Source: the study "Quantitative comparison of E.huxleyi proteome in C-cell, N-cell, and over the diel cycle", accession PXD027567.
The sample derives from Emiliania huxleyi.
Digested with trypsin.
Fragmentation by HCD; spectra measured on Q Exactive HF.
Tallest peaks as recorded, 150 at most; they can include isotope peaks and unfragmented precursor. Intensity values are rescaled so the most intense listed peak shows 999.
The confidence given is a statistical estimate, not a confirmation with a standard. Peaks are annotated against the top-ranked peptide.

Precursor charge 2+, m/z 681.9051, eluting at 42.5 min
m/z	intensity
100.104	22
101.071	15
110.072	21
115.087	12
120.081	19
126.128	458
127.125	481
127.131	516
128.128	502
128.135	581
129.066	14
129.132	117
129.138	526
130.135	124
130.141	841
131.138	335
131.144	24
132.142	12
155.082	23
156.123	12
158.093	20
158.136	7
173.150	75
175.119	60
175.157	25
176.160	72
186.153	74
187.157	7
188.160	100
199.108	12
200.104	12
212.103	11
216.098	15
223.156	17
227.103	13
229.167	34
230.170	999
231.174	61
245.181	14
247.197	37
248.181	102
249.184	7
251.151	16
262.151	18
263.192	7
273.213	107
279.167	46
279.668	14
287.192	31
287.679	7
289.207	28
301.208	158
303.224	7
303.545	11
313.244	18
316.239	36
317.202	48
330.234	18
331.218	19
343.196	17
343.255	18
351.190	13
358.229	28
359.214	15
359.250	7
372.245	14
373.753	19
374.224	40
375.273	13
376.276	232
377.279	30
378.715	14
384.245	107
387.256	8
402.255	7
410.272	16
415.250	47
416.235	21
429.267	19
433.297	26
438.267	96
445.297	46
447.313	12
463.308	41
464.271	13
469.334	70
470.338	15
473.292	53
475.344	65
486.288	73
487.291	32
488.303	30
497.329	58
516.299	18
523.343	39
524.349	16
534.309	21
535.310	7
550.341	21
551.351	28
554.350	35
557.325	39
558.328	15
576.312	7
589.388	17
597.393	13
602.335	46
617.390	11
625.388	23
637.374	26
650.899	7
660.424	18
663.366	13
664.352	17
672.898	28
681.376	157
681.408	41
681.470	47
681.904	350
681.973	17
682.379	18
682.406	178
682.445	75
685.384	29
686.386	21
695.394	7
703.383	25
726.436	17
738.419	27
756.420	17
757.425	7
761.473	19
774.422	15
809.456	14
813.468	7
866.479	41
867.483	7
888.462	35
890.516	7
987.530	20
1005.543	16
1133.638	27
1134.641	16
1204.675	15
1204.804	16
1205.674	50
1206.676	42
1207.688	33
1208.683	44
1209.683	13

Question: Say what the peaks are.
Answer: {"376.276": "y1", "475.344": "y2", "589.388": "y3", "660.424": "y4", "761.473": "y5", "890.516": "y6", "317.202": "b1", "374.224": "b2", "473.292": "b3", "602.335": "b4", "703.383": "b5", "774.422": "b6", "888.462": "b7", "987.530": "b8", "359.250": "y1-NH3", "486.288": "y7-H2O 2+", "289.207": "a1", "445.297": "a3", "672.898": "prec-H2O 2+", "681.904": "prec 2+", "230.170": "intact tag", "126.128": "tag reporter", "127.125": "tag reporter", "127.131": "tag reporter", "128.128": "tag reporter", "128.135": "tag reporter", "129.132": "tag reporter", "129.138": "tag reporter", "130.135": "tag reporter", "130.141": "tag reporter", "131.138": "tag reporter", "131.144": "tag reporter", "132.142": "tag reporter isotope", "231.174": "intact tag isotope", "377.279": "y1 isotope", "682.406": "prec 2+ isotope"}

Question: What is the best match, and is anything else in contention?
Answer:
#1 [TMT6plex]-SGVETANVK[TMT6plex]	confident

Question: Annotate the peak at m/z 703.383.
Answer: The m/z 703.383 peak is b5, meaning the first 5 residues (SGVET), charge 1+.

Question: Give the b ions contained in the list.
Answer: b1, b2, b3, b4, b5, b6, b7 and b8.